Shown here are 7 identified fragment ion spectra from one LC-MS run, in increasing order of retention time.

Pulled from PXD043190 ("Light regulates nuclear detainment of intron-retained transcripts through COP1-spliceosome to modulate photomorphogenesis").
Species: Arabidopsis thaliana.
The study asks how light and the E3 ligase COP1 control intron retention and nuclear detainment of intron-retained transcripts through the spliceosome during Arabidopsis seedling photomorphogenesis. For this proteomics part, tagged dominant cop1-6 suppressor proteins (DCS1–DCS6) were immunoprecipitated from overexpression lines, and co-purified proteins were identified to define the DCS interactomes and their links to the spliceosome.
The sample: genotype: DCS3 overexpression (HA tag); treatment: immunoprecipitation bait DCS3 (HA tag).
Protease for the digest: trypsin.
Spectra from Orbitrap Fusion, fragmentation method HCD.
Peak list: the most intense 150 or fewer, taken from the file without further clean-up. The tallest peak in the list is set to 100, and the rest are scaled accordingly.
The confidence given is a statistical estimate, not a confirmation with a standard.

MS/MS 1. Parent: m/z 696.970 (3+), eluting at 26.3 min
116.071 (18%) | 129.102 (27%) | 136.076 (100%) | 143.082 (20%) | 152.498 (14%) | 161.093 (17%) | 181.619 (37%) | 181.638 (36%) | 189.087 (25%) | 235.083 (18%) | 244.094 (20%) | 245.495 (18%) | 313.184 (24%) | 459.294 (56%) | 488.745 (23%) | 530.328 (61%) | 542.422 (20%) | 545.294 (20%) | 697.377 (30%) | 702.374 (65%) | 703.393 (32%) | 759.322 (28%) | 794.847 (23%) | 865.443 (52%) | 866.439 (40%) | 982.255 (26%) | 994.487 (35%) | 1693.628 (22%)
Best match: TSNQAADDEYEYGDAPSKK
Match confidence: 0.90
Formula: C87H129N23O37
Neutral mass: 2087.888 Da
Annotation: 459.29 y(4) | 530.33 y(5) | 702.37 y(7) | 865.44 y(8) | 994.49 y(9) | 189.09 b(2) | 129.10 y(1)-H2O | 488.75 y(9)-H2O++ | 161.09 a(2) | 143.08 int(AA) | 244.09 int(GDA) | 313.18 int(PSK) | 136.08 imm. Y | 866.44 y(8) isotope

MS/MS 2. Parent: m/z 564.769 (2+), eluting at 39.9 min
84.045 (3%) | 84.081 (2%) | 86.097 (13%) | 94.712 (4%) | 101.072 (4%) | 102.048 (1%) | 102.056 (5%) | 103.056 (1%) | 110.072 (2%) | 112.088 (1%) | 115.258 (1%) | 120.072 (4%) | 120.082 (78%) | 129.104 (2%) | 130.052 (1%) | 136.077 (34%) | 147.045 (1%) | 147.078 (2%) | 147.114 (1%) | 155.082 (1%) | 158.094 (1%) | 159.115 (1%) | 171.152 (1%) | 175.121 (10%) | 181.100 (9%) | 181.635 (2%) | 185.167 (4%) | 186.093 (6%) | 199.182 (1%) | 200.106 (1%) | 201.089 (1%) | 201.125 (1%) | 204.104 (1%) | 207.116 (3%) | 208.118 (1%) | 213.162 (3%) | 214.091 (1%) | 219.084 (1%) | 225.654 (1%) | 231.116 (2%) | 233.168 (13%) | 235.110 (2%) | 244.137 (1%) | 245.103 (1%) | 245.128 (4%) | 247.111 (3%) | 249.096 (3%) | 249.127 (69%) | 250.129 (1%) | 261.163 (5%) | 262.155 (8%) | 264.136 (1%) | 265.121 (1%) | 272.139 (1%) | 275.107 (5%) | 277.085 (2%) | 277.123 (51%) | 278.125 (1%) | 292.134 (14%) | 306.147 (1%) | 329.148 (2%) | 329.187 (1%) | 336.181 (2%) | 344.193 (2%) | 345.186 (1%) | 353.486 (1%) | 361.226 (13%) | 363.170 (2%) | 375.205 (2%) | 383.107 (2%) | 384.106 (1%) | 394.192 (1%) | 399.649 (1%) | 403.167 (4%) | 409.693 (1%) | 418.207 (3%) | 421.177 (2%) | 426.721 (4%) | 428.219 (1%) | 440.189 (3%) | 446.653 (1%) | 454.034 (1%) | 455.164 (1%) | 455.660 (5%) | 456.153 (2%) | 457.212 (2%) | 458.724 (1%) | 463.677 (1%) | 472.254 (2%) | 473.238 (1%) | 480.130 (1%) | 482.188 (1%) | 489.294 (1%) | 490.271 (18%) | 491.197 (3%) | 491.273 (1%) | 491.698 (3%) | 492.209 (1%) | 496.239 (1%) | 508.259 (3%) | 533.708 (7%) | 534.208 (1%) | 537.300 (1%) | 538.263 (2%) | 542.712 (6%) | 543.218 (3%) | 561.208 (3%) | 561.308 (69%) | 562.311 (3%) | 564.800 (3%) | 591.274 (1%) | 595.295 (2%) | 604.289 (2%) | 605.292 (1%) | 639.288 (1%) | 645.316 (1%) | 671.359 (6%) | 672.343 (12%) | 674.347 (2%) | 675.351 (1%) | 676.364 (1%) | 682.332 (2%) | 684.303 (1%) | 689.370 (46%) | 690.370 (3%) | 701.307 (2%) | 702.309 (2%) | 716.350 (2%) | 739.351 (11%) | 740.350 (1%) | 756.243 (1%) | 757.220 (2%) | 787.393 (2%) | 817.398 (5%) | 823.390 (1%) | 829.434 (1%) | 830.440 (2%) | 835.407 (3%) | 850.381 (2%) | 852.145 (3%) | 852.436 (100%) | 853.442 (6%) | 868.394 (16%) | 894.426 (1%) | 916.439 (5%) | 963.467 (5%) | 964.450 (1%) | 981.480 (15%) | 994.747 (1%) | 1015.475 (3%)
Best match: FEYQAEVSR
Match confidence: 0.99
Formula: C50H73N13O17
Neutral mass: 1127.523 Da
Annotation: 175.12 y(1) | 262.16 y(2) | 361.23 y(3) | 490.27 y(4) | 561.31 y(5) | 689.37 y(6) | 345.19 y(6)++ | 852.44 y(7) | 426.72 y(7)++ | 981.48 y(8) | 277.12 b(2) | 440.19 b(3) | 639.29 b(5) | 158.09 y(1)-NH3 | 245.13 y(2)-NH3 | 473.24 y(4)-NH3 | 671.36 y(6)-H2O | 672.34 y(6)-NH3 | 336.18 y(6)-H2O++ | 835.41 y(7)-NH3 | 418.21 y(7)-NH3++ | 963.47 y(8)-H2O | 964.45 y(8)-NH3 | 850.38 b(7)-NH3 | 249.13 a(2) | 200.11 int(QA) | 201.09 int(AE) | 292.13 int(YQ) | 363.17 int(YQA) | 403.17 int(EYQ-H2O) | 421.18 int(EYQ) | 428.22 int(QAEV) | 84.05 imm. E-H2O | 101.07 imm. Q | 102.06 imm. E | 112.09 imm. R-NH3 | 120.08 imm. F | 136.08 imm. Y | 250.13 a(2) isotope | 278.13 b(2) isotope | 491.27 y(4) isotope | 562.31 y(5) isotope | 690.37 y(6) isotope | 853.44 y(7) isotope

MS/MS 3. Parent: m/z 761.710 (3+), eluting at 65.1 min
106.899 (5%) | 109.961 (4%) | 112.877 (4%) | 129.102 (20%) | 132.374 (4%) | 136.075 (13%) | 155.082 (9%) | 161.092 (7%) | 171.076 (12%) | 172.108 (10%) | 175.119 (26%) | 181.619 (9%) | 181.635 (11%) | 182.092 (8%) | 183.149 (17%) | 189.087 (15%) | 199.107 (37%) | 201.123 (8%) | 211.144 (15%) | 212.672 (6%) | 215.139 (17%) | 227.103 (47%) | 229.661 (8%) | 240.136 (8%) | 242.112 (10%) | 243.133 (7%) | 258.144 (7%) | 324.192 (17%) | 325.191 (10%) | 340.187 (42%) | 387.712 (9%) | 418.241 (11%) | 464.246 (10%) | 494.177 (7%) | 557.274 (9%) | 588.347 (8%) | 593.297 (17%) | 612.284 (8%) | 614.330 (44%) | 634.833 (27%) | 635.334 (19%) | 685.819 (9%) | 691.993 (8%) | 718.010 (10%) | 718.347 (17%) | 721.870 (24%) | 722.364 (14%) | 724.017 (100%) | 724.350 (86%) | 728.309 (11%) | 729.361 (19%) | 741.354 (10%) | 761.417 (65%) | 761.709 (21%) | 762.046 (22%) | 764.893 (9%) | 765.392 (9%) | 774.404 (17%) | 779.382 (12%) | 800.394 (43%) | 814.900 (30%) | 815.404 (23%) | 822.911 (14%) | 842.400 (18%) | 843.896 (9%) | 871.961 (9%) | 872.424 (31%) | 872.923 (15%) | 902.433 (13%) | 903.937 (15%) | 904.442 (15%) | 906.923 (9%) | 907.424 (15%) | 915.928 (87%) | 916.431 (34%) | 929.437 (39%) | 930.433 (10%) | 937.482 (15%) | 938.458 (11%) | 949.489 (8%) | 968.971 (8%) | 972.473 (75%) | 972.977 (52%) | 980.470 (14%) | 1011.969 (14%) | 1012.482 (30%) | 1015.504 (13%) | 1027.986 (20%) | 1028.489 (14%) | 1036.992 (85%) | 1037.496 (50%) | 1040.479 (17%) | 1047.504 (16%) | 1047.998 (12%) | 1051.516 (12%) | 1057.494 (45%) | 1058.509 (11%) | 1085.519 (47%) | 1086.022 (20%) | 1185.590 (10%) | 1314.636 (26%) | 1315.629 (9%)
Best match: LPELSDADKEKQEADYIYR
Match confidence: 0.99
Formula: C100H155N25O36
Neutral mass: 2282.108 Da
Annotation: 175.12 y(1) | 614.33 y(4) | 729.36 y(5) | 800.39 y(6) | 929.44 y(7) | 1057.49 y(8) | 1185.59 y(9) | 593.30 y(9)++ | 1314.64 y(10) | 721.87 y(11)++ | 779.38 y(12)++ | 814.90 y(13)++ | 915.93 y(15)++ | 972.47 y(16)++ | 1036.99 y(17)++ | 1085.52 y(18)++ | 724.02 y(18)+++ | 211.14 b(2) | 340.19 b(3) | 906.92 y(15)-H2O++ | 907.42 y(15)-NH3++ | 1027.99 y(17)-H2O++ | 183.15 a(2) | 761.71 precursor+++ | 199.11 int(PE-CO) | 201.12 int(LS) | 215.14 int(EL-CO) | 227.10 int(PE) | 240.14 int(KE-H2O) | 243.13 int(EL) | 258.14 int(KE) | 136.08 imm. Y | 724.35 y(18)+++ isotope | 762.05 precursor+++ isotope | 815.40 y(13)++ isotope | 916.43 y(15)++ isotope | 930.43 y(7) isotope | 972.98 y(16)++ isotope | 1028.49 y(17)-H2O++ isotope | 1037.50 y(17)++ isotope | 1086.02 y(18)++ isotope | 1315.63 y(10) isotope

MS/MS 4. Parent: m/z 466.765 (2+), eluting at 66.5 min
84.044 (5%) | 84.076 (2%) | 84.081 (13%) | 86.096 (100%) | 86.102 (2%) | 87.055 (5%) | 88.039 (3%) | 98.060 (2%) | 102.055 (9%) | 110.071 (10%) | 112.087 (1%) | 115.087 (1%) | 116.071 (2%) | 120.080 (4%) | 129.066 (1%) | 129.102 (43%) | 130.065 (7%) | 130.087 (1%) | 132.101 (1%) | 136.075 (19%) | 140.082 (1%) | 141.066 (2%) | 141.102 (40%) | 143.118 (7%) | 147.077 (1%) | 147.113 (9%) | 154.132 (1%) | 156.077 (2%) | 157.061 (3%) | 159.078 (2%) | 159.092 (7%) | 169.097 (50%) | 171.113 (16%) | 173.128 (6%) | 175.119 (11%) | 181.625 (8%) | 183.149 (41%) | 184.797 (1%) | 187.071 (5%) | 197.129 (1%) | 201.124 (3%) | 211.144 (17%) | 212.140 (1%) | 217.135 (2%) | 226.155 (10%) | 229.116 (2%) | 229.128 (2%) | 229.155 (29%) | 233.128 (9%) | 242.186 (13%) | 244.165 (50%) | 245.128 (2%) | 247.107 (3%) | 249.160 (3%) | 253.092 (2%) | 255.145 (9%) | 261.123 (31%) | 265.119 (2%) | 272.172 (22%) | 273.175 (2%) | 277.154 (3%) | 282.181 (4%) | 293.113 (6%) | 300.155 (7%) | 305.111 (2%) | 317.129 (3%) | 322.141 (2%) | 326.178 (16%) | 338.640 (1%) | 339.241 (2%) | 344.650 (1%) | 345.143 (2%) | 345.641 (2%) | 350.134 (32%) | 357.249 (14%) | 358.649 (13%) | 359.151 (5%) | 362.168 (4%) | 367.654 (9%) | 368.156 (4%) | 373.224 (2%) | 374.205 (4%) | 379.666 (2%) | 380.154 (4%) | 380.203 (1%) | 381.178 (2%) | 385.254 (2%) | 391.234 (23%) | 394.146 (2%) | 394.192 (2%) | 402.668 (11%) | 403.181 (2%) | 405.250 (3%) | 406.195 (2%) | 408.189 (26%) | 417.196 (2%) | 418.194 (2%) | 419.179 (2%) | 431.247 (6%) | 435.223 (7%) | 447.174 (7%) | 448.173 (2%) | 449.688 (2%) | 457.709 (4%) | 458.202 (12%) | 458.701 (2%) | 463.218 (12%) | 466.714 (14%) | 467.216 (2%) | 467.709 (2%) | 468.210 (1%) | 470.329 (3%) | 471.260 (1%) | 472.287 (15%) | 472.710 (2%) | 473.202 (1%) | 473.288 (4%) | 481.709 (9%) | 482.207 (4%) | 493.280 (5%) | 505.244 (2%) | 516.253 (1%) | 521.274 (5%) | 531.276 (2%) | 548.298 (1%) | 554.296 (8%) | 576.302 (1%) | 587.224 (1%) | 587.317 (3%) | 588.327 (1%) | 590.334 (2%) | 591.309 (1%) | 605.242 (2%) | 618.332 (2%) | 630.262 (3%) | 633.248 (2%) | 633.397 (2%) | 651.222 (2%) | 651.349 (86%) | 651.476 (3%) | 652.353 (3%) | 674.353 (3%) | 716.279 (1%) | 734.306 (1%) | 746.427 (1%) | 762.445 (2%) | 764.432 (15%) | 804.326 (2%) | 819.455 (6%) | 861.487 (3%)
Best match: APLPYFPK
Match confidence: 0.99
Formula: C48H69N9O10
Neutral mass: 931.515 Da
Annotation: 147.11 y(1) | 244.17 y(2) | 391.23 y(3) | 554.30 y(4) | 651.35 y(5) | 326.18 y(5)++ | 764.43 y(6) | 861.49 y(7) | 431.25 y(7)++ | 169.10 b(2) | 282.18 b(3) | 129.10 y(1)-H2O | 130.09 y(1)-NH3 | 226.16 y(2)-H2O | 373.22 y(3)-H2O | 374.21 y(3)-NH3 | 141.10 a(2) | 183.15 int(PL-CO) | 211.14 int(PL) | 217.14 int(FP-CO) | 233.13 int(PY-CO) | 245.13 int(FP) | 261.12 int(PY) | 408.19 int(PYF) | 471.26 int(PLPY) | 505.24 int(PYFP) | 521.27 int(LPYF) | 618.33 int(PLPYF) | 84.08 imm. K-NH3 | 86.10 imm. L/I | 120.08 imm. F | 136.08 imm. Y | 652.35 y(5) isotope

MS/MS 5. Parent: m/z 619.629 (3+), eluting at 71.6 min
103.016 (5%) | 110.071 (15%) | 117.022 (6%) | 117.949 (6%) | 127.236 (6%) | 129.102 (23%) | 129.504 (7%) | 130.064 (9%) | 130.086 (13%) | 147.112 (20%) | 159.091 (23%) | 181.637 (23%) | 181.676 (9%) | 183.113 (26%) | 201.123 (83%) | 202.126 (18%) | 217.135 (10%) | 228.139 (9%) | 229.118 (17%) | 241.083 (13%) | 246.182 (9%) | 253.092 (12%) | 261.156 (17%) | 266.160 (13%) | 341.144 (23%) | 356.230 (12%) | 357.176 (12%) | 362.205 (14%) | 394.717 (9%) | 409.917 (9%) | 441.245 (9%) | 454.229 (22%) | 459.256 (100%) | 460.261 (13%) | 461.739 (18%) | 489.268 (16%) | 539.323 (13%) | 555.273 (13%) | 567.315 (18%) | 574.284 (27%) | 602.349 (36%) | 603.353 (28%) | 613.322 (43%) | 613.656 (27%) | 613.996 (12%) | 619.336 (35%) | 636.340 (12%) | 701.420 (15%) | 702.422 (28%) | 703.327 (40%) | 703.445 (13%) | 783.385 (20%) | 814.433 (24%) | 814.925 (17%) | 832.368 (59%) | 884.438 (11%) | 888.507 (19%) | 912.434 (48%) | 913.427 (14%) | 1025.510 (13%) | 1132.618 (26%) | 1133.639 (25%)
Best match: LPQDLSEEIEEDPTGGK
Match confidence: 0.99
Formula: C78H125N19O33
Neutral mass: 1855.865 Da
Annotation: 147.11 y(1) | 261.16 y(3) | 362.21 y(4) | 459.26 y(5) | 574.28 y(6) | 703.33 y(7) | 832.37 y(8) | 454.23 b(4) | 567.32 b(5) | 783.39 b(7) | 912.43 b(8) | 1025.51 b(9) | 129.10 y(1)-H2O | 130.09 y(1)-NH3 | 441.25 y(5)-H2O | 636.34 b(6)-H2O | 539.32 a(5) | 884.44 a(8) | 341.14 int(PQD) | 357.18 int(QDL) | 460.26 y(5) isotope

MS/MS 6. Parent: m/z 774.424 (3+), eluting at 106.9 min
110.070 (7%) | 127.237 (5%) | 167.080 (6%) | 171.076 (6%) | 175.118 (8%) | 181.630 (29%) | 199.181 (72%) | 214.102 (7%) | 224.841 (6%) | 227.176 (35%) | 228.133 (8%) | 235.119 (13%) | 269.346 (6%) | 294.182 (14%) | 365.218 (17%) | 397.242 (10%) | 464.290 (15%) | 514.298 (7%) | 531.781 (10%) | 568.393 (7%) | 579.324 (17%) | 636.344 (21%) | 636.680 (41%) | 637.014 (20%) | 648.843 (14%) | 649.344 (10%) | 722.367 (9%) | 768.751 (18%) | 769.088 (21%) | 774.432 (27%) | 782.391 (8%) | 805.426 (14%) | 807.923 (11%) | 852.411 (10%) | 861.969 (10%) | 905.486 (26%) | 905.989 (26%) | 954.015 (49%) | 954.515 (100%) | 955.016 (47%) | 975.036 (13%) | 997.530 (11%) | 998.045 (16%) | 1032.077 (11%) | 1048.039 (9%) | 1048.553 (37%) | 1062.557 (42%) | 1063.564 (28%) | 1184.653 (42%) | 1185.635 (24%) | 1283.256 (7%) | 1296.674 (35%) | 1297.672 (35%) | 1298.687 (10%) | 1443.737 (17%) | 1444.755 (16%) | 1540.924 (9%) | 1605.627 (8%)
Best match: LITSPPVAVFPHPLASDLSFGR
Match confidence: 0.90
Formula: C109H169N27O29
Neutral mass: 2320.250 Da
Annotation: 175.12 y(1) | 579.32 y(5) | 852.41 y(8) | 1062.56 y(10) | 531.78 y(10)++ | 1296.67 y(12) | 648.84 y(12)++ | 1443.74 y(13) | 722.37 y(13)++ | 905.49 y(17)++ | 954.02 y(18)++ | 997.53 y(19)++ | 1048.04 y(20)++ | 227.18 b(2) | 397.24 b(4)-H2O | 199.18 a(2) | 768.75 precursor-NH3+++ | 774.43 precursor+++ | 235.12 int(PH) | 294.18 int(PPV) | 365.22 int(PPVA) | 464.29 int(PPVAV) | 110.07 imm. H | 649.34 y(12)++ isotope | 769.09 precursor-NH3+++ isotope | 905.99 y(17)++ isotope | 954.52 y(18)++ isotope | 955.02 y(18)++ 2nd isotope | 1063.56 y(10) isotope | 1297.67 y(12) isotope

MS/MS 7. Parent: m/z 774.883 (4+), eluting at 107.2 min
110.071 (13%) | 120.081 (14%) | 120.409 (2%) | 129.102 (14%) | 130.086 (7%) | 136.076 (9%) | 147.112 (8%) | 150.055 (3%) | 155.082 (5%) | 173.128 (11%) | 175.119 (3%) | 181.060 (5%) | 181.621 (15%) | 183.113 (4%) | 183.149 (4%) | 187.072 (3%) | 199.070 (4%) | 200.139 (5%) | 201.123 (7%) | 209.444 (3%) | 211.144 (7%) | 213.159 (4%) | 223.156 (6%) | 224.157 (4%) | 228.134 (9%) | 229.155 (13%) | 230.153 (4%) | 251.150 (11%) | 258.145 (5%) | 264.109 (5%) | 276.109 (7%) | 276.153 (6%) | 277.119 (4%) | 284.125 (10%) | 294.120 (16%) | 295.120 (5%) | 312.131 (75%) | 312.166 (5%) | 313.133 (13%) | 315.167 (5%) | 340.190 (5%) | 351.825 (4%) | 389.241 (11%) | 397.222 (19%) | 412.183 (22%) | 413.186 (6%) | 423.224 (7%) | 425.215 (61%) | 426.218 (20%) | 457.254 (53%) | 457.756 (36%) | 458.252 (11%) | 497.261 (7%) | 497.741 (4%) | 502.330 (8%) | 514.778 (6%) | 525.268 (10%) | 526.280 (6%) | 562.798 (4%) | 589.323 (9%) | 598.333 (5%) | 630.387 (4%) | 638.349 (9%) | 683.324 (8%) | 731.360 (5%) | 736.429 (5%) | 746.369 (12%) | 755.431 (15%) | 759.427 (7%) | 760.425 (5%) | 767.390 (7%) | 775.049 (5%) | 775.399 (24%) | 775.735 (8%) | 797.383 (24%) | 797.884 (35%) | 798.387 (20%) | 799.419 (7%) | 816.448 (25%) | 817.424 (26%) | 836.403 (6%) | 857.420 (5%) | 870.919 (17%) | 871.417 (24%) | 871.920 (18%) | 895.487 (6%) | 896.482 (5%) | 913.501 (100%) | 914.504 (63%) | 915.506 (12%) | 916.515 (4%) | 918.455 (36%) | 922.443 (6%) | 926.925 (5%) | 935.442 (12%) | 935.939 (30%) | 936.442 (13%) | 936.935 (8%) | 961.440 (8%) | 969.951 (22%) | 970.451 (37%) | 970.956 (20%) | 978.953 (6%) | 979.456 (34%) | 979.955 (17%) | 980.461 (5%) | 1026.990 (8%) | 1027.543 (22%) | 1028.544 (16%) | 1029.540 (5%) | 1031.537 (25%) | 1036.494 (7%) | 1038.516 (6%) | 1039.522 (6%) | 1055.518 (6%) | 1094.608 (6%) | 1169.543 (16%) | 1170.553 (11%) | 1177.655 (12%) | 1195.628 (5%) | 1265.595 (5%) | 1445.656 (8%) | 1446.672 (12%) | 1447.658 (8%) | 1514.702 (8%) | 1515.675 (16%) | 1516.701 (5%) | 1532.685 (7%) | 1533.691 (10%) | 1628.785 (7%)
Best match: SSHLPLTEFDHTLDFESLNPGEQILEK
Match confidence: 0.99
Formula: C138H210N34O47
Neutral mass: 3095.503 Da
Annotation: 147.11 y(1) | 276.15 y(2) | 389.24 y(3) | 502.33 y(4) | 630.39 y(5) | 759.43 y(6) | 816.45 y(7) | 913.50 y(8) | 457.25 y(8)++ | 1027.54 y(9) | 312.13 b(3) | 425.22 b(4) | 683.32 b(12)++ | 797.38 b(14)++ | 870.92 b(15)++ | 935.44 b(16)++ | 978.95 b(17)++ | 1169.54 b(21)++ | 129.10 y(1)-H2O | 130.09 y(1)-NH3 | 258.15 y(2)-H2O | 799.42 y(7)-NH3 | 895.49 y(8)-H2O | 294.12 b(3)-H2O | 969.95 b(17)-H2O++ | 397.22 a(4) | 155.08 int(PG) | 173.13 int(SL-CO) | 183.11 int(SL-H2O) | 183.15 int(LP-CO) | 187.07 int(GE) | 200.14 int(LN-CO) | 201.12 int(SL) | 211.14 int(LP) | 223.16 int(HL-CO) | 228.13 int(LN) | 251.15 int(HL) | 277.12 int(EF) | 284.13 int(PGE) | 315.17 int(SLN) | 412.18 int(PGEQ) | 525.27 int(PGEQI) | 638.35 int(PGEQIL) | 110.07 imm. H | 120.08 imm. F | 313.13 b(3) isotope | 413.19 int(PGEQ) isotope | 426.22 b(4) isotope | 457.76 y(8)++ isotope | 760.43 y(6) isotope | 797.88 b(14)++ isotope | 798.39 b(14)++ 2nd isotope | 871.42 b(15)++ isotope | 871.92 b(15)++ 2nd isotope | 914.50 y(8) isotope | 915.51 y(8) 2nd isotope | 916.52 y(8) 3rd isotope | 970.45 b(17)-H2O++ isotope | 970.96 b(17)-H2O++ 2nd isotope | 1028.54 y(9) isotope | 1029.54 y(9) 2nd isotope